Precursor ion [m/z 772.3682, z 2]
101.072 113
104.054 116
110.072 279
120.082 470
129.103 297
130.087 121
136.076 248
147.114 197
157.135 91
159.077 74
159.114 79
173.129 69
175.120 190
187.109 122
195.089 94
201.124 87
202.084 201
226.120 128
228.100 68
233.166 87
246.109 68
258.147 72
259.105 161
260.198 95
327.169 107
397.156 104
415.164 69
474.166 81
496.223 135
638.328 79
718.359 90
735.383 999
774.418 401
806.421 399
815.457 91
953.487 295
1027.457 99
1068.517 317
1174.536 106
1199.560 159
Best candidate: VSGTMDFAPGASFTR
Chance of being right: 99%
Molecular formula: C67H102N18O22S
Monoisotopic mass: 1542.7137 Da
Precursor error: +5.3 ppm
Backbone bonds with an ion: 8 of 14
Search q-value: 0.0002
Species: Candida albicans
Measured neutral mass: 1542.722 Da
Order not shown by the fragments: V1-S2, G3-T4, G10-T14
Peak annotations: 104.054 is immonium M | 120.082 is immonium F | 159.077 is internal GT | 159.114 is a2 | 175.120 is y1 | 187.109 is b2 | 226.120 is b3-18 | 228.100 is internal SGT-18 | 246.109 is internal SGT | 327.169 is b4-18 | 638.328 is y6 | 718.359 is y7-17 | 735.383 is y7 | 806.421 is y8 | 953.487 is y9 | 1068.517 is y10 | 1199.560 is y11

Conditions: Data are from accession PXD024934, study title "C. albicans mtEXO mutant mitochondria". Organism of origin: Candida albicans. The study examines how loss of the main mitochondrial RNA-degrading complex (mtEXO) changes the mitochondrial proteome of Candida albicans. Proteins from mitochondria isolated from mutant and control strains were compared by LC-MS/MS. Conditions of this sample: material: isolated mitochondria; extract: FASP trypsin digest. The protease used was trypsin. Instrument and fragmentation method: LTQ Orbitrap Elite, HCD.